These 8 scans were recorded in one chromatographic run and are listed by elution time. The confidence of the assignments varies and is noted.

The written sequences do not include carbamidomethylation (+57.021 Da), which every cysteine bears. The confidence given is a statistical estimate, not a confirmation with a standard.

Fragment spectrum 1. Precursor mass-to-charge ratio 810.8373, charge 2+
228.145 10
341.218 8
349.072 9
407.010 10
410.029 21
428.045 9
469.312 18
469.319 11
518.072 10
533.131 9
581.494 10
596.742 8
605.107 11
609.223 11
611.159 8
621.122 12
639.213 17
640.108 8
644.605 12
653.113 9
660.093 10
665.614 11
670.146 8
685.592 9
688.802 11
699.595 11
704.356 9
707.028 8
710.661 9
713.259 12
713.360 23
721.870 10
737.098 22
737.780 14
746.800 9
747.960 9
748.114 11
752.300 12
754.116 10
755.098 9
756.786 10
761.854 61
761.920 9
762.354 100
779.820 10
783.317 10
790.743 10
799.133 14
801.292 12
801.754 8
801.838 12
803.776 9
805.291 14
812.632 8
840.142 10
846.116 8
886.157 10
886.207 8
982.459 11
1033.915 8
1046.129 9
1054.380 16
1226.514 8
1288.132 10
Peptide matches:
1. RAS[Phospho]EDTTSGS[Phospho]PPKK (prob. 70%)
2. RAS[Phospho]EDTTS[Phospho]GSPPKK (prob. 10%)
Observed mass: 1619.660 Da
Marked peaks for the first candidate: y4+ 469.31 | y9+ 982.46 | b2+ 228.15 | b5+ 639.21 | b13++ 737.78 | y7-H2O+ 762.35 | b10-H3PO4+ 1054.38 | precursor-H3PO4++ 761.85 | precursor-H2O++ 801.84

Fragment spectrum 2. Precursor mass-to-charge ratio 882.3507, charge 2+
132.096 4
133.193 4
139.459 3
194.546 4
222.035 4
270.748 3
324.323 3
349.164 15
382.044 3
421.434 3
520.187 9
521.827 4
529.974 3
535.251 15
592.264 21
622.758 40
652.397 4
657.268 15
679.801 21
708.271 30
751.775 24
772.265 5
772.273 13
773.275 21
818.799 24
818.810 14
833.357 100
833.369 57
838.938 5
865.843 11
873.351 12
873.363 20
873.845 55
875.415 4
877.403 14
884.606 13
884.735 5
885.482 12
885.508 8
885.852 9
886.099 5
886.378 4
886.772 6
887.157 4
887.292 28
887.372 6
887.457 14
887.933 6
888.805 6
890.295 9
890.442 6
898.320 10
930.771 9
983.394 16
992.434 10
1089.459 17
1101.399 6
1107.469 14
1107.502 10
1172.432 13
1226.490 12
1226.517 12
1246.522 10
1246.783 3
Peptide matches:
1. Y[Phospho]YLHDDREGEGSDK (prob. 85%)
2. YY[Phospho]LHDDREGEGSDK (prob. 15%)
Elemental formula: C71H103N20O31P
Monoisotopic mass: 1762.6836 Da
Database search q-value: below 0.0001
Protein match: Thyroid hormone receptor-associated protein 3 (THRAP3, Q9Y2W1)
Observed mass: 1762.687 Da
Marked peaks for the first candidate: y6+ 592.26 | y8+ 877.40 | y9+ 992.43 | y10+ 1107.47 | y11++ 622.76 | b3+ 520.19 | b5+ 772.27 | b6+ 887.29 | b8+ 1172.43 | b11++ 708.27 | b12++ 751.78 | y10-H2O+ 1089.46 | y11-H2O+ 1226.49 | precursor-H3PO4++ 833.36 | precursor-H2O++ 873.35 | precursor-NH3++ 873.85

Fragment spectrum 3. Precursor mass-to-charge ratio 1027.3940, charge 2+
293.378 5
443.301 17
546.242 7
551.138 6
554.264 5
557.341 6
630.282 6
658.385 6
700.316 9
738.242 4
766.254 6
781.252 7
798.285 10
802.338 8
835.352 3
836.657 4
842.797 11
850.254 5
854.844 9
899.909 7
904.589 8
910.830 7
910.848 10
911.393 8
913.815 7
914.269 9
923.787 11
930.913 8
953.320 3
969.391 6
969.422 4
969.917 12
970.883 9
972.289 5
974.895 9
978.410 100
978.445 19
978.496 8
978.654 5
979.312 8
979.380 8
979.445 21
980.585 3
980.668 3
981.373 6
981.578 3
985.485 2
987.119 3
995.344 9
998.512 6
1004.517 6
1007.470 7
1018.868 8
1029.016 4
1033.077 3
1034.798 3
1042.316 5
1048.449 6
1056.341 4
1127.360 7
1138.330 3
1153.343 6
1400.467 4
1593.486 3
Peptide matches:
1. SEEISES[Phospho]ES[Phospho]EETNAPKK (prob. 70%)
2. SEEIS[Phospho]ESES[Phospho]EETNAPKK (prob. 15%)
3. SEEIS[Phospho]ES[Phospho]ESEETNAPKK (prob. 5%)
Protein match: Atrophin-1 (ATN1, P54259)
Observed mass: 2052.773 Da
Marked peaks for the first candidate: y4+ 443.30 | y5+ 557.34 | y6+ 658.39 | y13++ 798.29 | y14++ 854.84 | b5+ 546.24 | b9+ 1138.33 | y9-H3PO4+ 985.49 | y15-NH3++ 910.85 | y16-H2O++ 974.90 | b8-H2O+ 953.32 | b13-H2O+ 1593.49 | precursor-H3PO4++ 978.41 | precursor-NH3++ 1018.87

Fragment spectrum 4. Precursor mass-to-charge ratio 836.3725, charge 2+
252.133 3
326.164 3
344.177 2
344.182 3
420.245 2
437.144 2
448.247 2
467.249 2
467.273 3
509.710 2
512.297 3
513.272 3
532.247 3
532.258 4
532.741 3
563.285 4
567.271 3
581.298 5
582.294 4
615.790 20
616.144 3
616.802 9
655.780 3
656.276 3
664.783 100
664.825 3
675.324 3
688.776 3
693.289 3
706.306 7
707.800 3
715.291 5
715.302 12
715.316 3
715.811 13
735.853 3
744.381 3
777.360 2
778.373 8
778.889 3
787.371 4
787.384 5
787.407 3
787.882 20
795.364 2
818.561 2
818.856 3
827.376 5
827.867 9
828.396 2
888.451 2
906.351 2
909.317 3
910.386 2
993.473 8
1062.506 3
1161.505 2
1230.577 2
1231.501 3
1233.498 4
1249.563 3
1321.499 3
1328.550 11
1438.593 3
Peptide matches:
1. ELTPAS[Phospho]PTCTNSVSK (prob. 99%)
Elemental formula: C65H111N18O29PS
Monoisotopic mass: 1670.7223 Da
Protein match: DNA excision repair protein ERCC-5 (ERCC5, P28715)
Observed mass: 1670.730 Da
Marked peaks: y4+ 420.25 | y7+ 795.36 | y9+ 993.47 | y11+ 1231.50 | y12+ 1328.55 | y12++ 664.78 | y13++ 715.30 | b3+ 344.18 | b13+ 1438.59 | y7-H2O+ 777.36 | y10-H3PO4+ 1062.51 | y11-H3PO4++ 567.27 | y12-H3PO4+ 1230.58 | y12-H3PO4++ 615.79 | y12-H2O++ 655.78 | y12-NH3++ 656.28 | y13-H2O++ 706.31 | b6-H3PO4+ 581.30 | b12-H2O+ 1321.50 | precursor-H3PO4++ 787.38 | precursor-H2O++ 827.38 | precursor-NH3++ 827.87 | TPAS[Phospho] internal 437.14

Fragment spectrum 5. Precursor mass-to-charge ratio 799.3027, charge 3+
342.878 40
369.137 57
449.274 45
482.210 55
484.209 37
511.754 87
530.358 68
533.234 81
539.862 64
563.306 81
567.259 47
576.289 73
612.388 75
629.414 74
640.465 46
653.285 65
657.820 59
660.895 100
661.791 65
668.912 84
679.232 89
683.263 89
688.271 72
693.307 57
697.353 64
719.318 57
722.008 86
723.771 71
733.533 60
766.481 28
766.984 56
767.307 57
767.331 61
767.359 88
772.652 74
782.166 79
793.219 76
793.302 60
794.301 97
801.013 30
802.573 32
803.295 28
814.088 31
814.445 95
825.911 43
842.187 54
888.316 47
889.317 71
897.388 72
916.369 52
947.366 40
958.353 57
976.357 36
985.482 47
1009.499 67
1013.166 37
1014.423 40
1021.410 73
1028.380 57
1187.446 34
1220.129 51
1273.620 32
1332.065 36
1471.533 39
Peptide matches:
1. CAHLCMDSVKTS[Phospho]DDEVGS[Phospho]PK (prob. 35%)
2. CAHLCMDS[Phospho]VKTSDDEVGS[Phospho]PK (prob. 25%)
3. CAHLCMDSVKT[Phospho]SDDEVGS[Phospho]PK (prob. 20%)
4. CAHLCMDS[Phospho]VKTS[Phospho]DDEVGSPK (prob. 5%)
Protein match: Aftiphilin (AFTPH, Q6ULP2)
Observed mass: 2394.886 Da
Marked peaks for the first candidate: y5+ 567.26 | b3+ 369.14 | b7+ 888.32 | b13++ 793.30 | y7-NH3+ 794.30

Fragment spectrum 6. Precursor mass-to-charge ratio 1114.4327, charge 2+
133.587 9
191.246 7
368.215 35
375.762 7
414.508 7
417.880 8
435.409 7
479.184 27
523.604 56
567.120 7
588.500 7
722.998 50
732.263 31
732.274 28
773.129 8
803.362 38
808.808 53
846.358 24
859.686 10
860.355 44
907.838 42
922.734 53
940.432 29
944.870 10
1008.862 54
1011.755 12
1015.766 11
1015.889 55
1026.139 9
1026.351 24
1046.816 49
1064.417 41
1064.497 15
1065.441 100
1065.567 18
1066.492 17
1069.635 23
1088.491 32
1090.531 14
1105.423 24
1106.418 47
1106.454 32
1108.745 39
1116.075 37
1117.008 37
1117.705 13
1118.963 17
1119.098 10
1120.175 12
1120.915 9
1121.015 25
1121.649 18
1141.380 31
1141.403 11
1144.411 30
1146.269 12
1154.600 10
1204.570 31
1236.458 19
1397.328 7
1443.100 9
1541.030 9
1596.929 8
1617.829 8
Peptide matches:
1. LEGDSDDLLEDSDSEEHS[Phospho]R (prob. 40%)
2. LEGDSDDLLEDSDS[Phospho]EEHSR (prob. 10%)
3. LEGDSDDLLEDS[Phospho]DSEEHSR (prob. 5%)
Observed mass: 2226.851 Da
Marked peaks for the first candidate: y3+ 479.18 | y8+ 1026.35 | y9+ 1141.38 | b7+ 732.26 | b9-H2O+ 940.43 | precursor-H3PO4++ 1065.44 | precursor-H2O++ 1105.42

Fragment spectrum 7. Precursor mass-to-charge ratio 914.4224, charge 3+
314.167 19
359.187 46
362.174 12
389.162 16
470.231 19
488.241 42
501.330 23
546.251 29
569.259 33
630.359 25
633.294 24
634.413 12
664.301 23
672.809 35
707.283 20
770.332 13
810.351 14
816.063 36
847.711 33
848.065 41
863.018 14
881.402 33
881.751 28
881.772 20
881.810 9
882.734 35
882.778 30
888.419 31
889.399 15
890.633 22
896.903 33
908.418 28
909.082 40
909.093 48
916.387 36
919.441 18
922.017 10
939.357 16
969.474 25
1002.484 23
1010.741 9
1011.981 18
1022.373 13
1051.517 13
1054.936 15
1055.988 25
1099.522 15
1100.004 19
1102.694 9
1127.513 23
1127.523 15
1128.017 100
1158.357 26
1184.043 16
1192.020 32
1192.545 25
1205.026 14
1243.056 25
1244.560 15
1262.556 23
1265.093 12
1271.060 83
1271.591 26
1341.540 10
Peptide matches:
1. VTGTEGSSSTLVDYTSTSSTGGS[Phospho]PVRK (prob. 35%)
2. VTGTEGSSSTLVDYTSTSS[Phospho]TGGSPVRK (prob. 5%)
Observed mass: 2740.245 Da
Marked peaks for the first candidate: y13++ 672.81 | y19++ 1011.98 | y22++ 1127.51 | y23++ 1192.02 | y25++ 1271.06 | y25+++ 847.71 | y26+++ 881.40 | b4+ 359.19 | b5+ 488.24 | y13-NH3++ 664.30 | y25-NH3++ 1262.56 | b5-H2O+ 470.23 | b10-H2O+ 889.40 | b11-H2O+ 1002.48 | precursor-H3PO4+++ 881.77 | precursor-H2O+++ 908.42

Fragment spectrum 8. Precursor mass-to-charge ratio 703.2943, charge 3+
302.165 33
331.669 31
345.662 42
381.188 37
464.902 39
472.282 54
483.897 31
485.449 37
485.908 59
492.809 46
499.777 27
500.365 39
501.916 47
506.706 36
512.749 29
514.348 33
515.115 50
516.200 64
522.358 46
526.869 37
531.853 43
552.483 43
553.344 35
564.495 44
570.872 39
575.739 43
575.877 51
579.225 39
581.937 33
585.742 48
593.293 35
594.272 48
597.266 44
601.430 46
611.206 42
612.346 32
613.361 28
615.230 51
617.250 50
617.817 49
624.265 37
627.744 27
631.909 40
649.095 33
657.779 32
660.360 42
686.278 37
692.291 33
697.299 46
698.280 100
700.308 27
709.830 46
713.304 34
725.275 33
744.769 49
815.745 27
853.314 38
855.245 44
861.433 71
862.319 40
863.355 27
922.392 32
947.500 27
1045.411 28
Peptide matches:
1. EHSGLS[Phospho]PQDDTNSGMSIPR (prob. 70%)
2. EHS[Phospho]GLSPQDDTNSGMSIPR (prob. 15%)
Protein match: Nuclear receptor coactivator 1 (NCOA1, Q15788)
Observed mass: 2106.861 Da
Marked peaks for the first candidate: y4+ 472.28 | y5++ 302.17 | y6+ 660.36 | y8+ 861.43 | b9++ 516.20 | b16++ 862.32 | y13-H2O++ 700.31 | b7-H3PO4++ 345.66 | b11-H2O++ 615.23 | b14-NH3++ 744.77 | b16-H2O++ 853.31 | precursor-H2O+++ 697.30

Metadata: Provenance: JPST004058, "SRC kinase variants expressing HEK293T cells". Species of origin: Homo sapiens. Sample conditions: strain: HEK293T; material: cell lysate; extract: TiO2 phosphopeptide enrichment. Peptides were produced with trypsin as the protease.